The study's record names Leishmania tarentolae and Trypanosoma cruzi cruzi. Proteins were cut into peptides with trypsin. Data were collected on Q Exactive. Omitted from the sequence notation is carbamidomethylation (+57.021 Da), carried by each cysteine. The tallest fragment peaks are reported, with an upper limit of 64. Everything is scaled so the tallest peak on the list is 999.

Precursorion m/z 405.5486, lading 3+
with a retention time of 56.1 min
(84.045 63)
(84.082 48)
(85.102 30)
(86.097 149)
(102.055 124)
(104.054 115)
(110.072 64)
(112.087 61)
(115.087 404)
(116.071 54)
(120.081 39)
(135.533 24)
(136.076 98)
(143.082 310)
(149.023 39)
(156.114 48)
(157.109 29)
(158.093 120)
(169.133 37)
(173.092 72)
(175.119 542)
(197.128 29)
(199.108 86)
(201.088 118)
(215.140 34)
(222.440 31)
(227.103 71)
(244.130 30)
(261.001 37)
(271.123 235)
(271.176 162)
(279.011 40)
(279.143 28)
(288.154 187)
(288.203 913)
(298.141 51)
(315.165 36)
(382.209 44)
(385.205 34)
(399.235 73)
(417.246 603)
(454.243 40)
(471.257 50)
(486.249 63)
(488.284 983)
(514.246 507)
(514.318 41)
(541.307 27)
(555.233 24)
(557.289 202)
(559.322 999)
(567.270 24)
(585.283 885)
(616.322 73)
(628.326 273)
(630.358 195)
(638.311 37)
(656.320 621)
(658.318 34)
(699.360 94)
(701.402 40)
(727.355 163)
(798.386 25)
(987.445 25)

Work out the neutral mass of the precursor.
Subtract 1.00728 from the m/z and multiply the result by 3: 1213.624 Da.

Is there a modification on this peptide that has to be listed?
No modification to report.

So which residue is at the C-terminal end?
R (arginine).

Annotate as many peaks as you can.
{"y1+": 175.119, "y2+": 288.203, "y3+": 417.246, "y4+": 488.284, "y5+": 559.322, "y6+": 630.358, "y7+": 701.402, "b3+": 385.205, "b4+": 514.246, "b5+": 585.283, "b6+": 656.320, "b7+": 727.355, "y1-H2O+": 157.109, "y1-NH3+": 158.093, "y2-NH3+": 271.176, "y3-H2O+": 399.235, "y4-NH3+": 471.257, "y5-H2O+": 541.307, "b2-NH3+": 271.123, "b5-H2O+": 567.270, "b6-H2O+": 638.311, "a4+": 486.249, "a5+": 557.289, "a6+": 628.326, "a7+": 699.360, "int(AA-CO)": 115.087, "int(AA)": 143.082, "int(EA-CO)": 173.092, "int(PE-CO)": 199.108, "int(EA)": 201.088, "int(PE)": 227.103, "int(PEA)": 298.141, "int(RPEA)": 454.243, "imm(E-H2O)": 84.045, "imm(L/I)": 86.097, "imm(E)": 102.055, "imm(M)": 104.054, "imm(R-NH3)": 112.087}

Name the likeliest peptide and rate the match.
* MRPEAAAAELR (confidence 0.99)